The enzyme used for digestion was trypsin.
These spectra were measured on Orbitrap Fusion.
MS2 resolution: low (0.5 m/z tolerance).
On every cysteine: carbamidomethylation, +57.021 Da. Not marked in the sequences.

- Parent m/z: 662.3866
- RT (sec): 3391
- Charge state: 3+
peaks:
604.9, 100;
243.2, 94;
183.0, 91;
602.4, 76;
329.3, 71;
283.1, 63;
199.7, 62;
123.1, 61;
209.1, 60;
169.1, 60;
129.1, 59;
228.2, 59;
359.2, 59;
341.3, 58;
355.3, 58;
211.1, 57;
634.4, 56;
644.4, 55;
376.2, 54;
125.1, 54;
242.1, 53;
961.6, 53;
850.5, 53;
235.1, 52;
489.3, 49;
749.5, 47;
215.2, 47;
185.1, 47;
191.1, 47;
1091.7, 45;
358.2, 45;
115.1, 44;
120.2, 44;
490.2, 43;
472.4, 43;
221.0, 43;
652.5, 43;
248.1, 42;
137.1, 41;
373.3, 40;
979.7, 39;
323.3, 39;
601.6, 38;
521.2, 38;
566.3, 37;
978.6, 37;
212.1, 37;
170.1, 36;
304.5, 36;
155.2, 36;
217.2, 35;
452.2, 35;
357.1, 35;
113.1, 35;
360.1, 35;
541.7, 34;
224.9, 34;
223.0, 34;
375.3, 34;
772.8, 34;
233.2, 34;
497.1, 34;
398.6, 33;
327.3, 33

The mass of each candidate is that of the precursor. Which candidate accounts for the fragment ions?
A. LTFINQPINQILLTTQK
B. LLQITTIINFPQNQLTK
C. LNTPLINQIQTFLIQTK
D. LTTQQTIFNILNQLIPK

Candidate C: LNTPLINQIQTFLIQTK.

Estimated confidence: 99%
Annotated peaks: 120.2 (F immonium); 129.1 (y1-H2O); 228.2 (b2); 248.1 (y2); 329.3 (b3); 376.2 (y3); 489.3 (y4); 602.4 (y5); 652.5 (b6); 749.5 (y6); 850.5 (y7); 978.6 (y8); 1091.7 (y9)